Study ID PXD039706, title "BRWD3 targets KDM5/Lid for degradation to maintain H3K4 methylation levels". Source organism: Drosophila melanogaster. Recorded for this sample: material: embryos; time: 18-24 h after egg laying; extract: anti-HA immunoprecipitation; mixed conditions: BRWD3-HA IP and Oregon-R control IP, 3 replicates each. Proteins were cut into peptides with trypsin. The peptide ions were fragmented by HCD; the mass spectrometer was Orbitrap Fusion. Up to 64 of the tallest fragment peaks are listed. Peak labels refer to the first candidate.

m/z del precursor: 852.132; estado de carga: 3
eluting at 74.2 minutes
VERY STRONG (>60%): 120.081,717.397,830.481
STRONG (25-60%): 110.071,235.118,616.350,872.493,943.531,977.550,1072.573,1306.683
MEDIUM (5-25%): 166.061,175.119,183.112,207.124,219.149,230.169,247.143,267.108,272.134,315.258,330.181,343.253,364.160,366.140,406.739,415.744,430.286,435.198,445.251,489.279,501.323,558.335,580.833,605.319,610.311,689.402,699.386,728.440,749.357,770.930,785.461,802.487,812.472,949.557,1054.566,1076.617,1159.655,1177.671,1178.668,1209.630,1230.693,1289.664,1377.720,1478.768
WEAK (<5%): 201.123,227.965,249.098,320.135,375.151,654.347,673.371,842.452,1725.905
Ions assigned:
* 110.07 = imm. H
* 120.08 = imm. F
* 175.12 = y(1)
* 183.11 = VT-H2O internal
* 201.12 = VT internal
* 207.12 = PH-CO internal
* 219.15 = FV-CO internal
* 230.17 = cleaved tag
* 235.12 = PH internal
* 247.14 = FV internal
* 249.10 = HE-H2O internal
* 267.11 = HE internal
* 272.13 = y(2)-NH3
* 315.26 = a(1)
* 343.25 = b(1)
* 364.16 = PHE internal
* 375.15 = SADT internal
* 430.29 = b(2)
* 435.20 = APHE internal
* 445.25 = y(4)
* 501.32 = b(3)
* 558.34 = y(5)
* 605.32 = y(12)^2
* 616.35 = b(4)
* 689.40 = a(5)
* 699.39 = b(5)-H2O
* 717.40 = b(5)
* 728.44 = y(7)
* 785.46 = y(8)
* 802.49 = a(6)
* 812.47 = b(6)-H2O
* 830.48 = b(6)
* 872.49 = y(9)
* 943.53 = y(10)
* 949.56 = a(7)
* 977.55 = b(7)
* 1054.57 = y(11)-H2O
* 1072.57 = y(11)
* 1076.62 = b(8)
* 1159.66 = b(9)-H2O
* 1177.67 = b(9)
* 1178.67 = b(9) 13C
* 1209.63 = y(12)
* 1230.69 = b(10)-H2O
* 1289.66 = y(13)-NH3
* 1306.68 = y(13)
* 1377.72 = y(14)
* 1478.77 = y(15)
Putative peptide: [TMT6plex]-ISADTIFVTAPHEASGGIIGVNR, probability 0.99
Formula: C110[13C]4H185N30[15N]O35
Monoisotopic mass: 2553.3754 Da
Backbone bonds with an ion: 19 of 22
Source protein: Clathrin heavy chain (Chc, P29742)
Location: 298-320
Taxon: Drosophila melanogaster
Stretches of unproven order: G17-I18, G20-N22